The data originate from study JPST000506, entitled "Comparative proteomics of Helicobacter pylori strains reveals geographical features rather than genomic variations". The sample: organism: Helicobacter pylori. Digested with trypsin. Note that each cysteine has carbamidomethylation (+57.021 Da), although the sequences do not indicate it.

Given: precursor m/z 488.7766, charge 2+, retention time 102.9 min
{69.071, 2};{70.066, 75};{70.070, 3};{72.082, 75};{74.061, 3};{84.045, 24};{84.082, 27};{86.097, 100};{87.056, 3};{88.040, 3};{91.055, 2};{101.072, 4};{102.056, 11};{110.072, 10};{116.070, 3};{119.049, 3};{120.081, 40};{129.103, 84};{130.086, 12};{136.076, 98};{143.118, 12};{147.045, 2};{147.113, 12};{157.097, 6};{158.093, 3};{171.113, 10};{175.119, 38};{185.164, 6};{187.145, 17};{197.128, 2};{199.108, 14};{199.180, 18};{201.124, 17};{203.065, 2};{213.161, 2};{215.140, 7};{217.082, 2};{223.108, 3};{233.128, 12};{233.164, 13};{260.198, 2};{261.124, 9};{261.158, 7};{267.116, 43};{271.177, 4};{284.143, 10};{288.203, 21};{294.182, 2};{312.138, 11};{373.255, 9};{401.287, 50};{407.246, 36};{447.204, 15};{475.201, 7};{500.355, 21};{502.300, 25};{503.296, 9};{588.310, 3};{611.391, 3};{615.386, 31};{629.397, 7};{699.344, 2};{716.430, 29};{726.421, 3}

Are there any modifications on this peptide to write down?
Modifications to report: none.

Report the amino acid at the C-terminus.
That is arginine (R).

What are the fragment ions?
175.119 y(1) +R, 373.255 y(3) +VV, 502.300 y(4) +E, 615.386 y(5) +L, 716.430 y(6) +T, 407.246 y(7)²⁺ +P, 261.124 b(2) +YP, 158.093 y(1)-NH3, 233.128 a(2), 171.113 internal PT-CO, 187.145 internal TL-CO, 197.128 internal TL-H2O, 199.108 internal PT, 215.140 internal TL, 70.066 Imm-P, 72.082 Imm-V, 74.061 Imm-T, 84.045 Imm-E-H2O, 86.097 Imm-L/I, 102.056 Imm-E, 136.076 Imm-Y

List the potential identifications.
YPTLEVVR
Estimated confidence: almost certain, 99%
Next best: n/a

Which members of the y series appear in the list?
y1, y3, y4, y5, y6 and y7.

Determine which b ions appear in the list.
b2.